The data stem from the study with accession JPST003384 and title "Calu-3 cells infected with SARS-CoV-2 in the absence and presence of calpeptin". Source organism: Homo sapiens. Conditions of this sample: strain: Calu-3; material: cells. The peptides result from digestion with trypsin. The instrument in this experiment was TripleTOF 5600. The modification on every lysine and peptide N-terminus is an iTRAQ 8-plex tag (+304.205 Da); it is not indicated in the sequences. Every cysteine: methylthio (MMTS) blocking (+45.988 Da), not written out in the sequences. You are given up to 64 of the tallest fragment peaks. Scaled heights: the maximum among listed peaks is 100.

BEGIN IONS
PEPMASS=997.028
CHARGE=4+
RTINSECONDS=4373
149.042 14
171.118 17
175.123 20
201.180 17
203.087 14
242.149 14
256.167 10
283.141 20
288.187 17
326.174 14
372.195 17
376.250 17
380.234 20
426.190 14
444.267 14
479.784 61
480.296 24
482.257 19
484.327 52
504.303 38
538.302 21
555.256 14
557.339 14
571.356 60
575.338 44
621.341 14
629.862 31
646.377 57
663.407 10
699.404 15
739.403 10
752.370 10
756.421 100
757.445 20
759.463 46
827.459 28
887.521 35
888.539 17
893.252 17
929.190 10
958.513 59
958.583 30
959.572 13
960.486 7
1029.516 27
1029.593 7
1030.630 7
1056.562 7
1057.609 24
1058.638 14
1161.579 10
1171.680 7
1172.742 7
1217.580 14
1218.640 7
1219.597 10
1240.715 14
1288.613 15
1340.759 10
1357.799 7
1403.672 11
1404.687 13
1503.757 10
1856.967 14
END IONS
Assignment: AQAALQAVNSVQSGNLALAASAAAVDAGMAMAGQSPVLR
Confidence in the match: 90%
Other possibilities: nothing close
Modifications: only the fixed ones
Calculated mass: 3984.0828 Da
Explained intensity: 43%
Backbone bonds with an ion: 15 of 38
Protein: Polypyrimidine tract-binding protein 1 (PTBP1, P26599)
Residues: 147-185
Protein's organism: Homo sapiens
Order taken from the database: A7-N9, S10-V11, Q12-A17, L18-V25, D26-A30, A32-G33, P36-R39
Fragment assignments:
  242.149 int LQ
  376.250 b1
  484.327 y4
  504.303 b2
  557.339 b3-H2O
  571.356 y5
  575.338 b3
  646.377 b4
  699.404 y6
  739.403 y7-NH3
  759.463 b5
  827.459 y8
  887.521 b6
  958.513 y9
  1029.516 y22^2
  1171.680 b9
  1240.715 b10-H2O
  1340.759 b11-NH3
  1357.799 b11
  1403.672 y14
  1404.687 y14+i